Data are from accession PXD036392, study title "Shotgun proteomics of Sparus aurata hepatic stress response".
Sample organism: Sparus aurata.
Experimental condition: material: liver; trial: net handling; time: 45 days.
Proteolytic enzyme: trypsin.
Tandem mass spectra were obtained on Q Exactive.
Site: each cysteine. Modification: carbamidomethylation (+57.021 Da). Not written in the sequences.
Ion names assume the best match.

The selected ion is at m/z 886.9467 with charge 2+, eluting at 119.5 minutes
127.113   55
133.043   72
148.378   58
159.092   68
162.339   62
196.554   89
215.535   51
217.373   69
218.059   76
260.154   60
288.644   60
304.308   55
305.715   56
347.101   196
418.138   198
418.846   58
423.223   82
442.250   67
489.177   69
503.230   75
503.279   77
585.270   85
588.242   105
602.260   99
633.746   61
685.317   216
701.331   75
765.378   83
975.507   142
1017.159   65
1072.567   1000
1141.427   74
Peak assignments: y4 (503.279); y6 +DF (765.378); y8 +PL (975.507); y9 +P (1072.567); b6 (588.242); b7 +L (701.331); int CG (218.059); int CGE (347.101); int CGEA (418.138); int PPLD (423.223); int PPLDFD (685.317); imm C(cam) (133.043)
What it could be: {"AVCGEALPPLDFDQLK": 0.90}
Intensity explained: 64%
Precursor neutral mass: 1771.879 Da
Order taken from the database: A1-A6, P9-L10, D11-F12, D13-K16